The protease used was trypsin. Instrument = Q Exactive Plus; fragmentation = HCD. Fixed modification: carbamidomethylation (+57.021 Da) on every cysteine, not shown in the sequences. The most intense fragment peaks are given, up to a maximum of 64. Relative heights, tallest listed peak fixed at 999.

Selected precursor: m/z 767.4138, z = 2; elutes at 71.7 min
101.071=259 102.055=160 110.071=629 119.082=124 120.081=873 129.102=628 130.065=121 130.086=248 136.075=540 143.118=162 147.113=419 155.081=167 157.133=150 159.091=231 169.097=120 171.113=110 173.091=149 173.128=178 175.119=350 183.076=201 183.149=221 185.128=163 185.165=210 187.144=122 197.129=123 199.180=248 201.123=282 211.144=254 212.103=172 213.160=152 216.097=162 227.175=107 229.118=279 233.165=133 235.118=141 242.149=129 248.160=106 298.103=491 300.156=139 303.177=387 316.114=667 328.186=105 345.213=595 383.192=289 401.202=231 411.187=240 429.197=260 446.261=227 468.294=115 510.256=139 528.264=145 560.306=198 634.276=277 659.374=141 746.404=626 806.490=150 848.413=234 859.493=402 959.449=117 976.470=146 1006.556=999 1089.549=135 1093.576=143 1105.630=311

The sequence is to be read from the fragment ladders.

The precursor has m/z 767.4138 and charge 2+, which gives a neutral mass of 1532.813 Da.

y series, C-terminal end first, starting from the mass of water plus a proton (19.018):
y1 147.113: +128.095 = K
y2 248.160: +101.047 = T
y3 345.213: +97.053 = P
y4 446.261: +101.048 = T
y5 560.306: +114.045 = N
y6 659.374: +99.068 = V
y7 746.404: +87.030 = S
y8 859.493: +113.089 = L/I
y9 1006.556: +147.063 = F
y10 1105.630: +99.074 = V
From the last y ion to the whole peptide (MH+): 428.19 = an unresolved gap

The b ions, taken from the N-terminus, build up from a proton (1.007):
b(n) 316.114: +315.107 = a gap, perhaps E + W
b(n) 429.197: +113.083 = L/I
b(n) 528.264: +99.067 = V

What the steps support is <315.107>LVFLSVNTPTK; they leave the rest open. Any L could be I.

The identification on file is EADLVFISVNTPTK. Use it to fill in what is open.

- EAD: calculated 315.107, observed 315.107
The whole peptide comes to 1532.809 Da, against 1532.813 measured.

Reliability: high
Annotated peaks: 147.113 is y1 | 248.160 is y2 | 345.213 is y3 | 446.261 is y4 | 560.306 is y5 | 659.374 is y6 | 746.404 is y7 | 859.493 is y8 | 1006.556 is y9 | 1105.630 is y10 | 316.114 is b3 | 429.197 is b4 | 528.264 is b5 | 129.102 is y1-H2O | 130.086 is y1-NH3 | 328.186 is y3-NH3 | 183.076 is b2-H2O | 298.103 is b3-H2O | 411.187 is b4-H2O | 510.256 is b5-H2O | 102.055 is a1 | 173.091 is a2 | 401.202 is a4 | 173.128 is internal IS-CO | 185.165 is internal LV-CO | 201.123 is internal IS | 213.160 is internal LV | 216.097 is internal NT | 229.118 is internal DL | 300.156 is internal ADL | 120.081 is immonium F